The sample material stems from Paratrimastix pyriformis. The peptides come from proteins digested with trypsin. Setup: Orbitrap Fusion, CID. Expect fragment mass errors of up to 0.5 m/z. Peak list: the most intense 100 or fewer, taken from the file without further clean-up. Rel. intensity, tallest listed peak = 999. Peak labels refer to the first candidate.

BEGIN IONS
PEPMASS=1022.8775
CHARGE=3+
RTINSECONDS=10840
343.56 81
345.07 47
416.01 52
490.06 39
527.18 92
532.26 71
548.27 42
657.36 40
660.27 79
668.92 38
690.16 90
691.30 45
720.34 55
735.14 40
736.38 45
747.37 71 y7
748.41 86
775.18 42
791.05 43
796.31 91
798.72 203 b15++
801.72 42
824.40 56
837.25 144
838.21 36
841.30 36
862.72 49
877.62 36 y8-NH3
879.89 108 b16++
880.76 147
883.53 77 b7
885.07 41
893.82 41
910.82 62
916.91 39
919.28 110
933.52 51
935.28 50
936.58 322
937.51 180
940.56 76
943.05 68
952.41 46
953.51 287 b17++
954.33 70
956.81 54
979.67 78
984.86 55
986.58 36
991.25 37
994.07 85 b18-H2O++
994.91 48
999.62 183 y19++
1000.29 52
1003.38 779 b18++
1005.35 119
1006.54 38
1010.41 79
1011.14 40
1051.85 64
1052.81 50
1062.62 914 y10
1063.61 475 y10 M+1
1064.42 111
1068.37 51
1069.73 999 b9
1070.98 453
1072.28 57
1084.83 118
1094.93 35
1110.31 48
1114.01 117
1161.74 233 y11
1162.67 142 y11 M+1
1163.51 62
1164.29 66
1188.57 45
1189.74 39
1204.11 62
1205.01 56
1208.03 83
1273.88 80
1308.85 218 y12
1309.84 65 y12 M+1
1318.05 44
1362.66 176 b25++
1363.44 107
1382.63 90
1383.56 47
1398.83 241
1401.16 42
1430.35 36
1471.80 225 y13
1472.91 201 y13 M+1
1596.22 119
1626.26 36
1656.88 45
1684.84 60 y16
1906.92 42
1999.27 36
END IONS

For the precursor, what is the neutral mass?
It comes to 3065.611 Da, via (m/z − 1.00728) × 3.

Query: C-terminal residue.
R = arginine.

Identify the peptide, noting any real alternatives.
  (+229.16)-DIGPLASSVPDTGGVYFVPAFSGLFAPR	0.99

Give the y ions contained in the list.
y7, y10, y11, y12, y13, y16 and y19.

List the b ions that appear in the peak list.
b7, b9, b15, b16, b17, b18 and b25.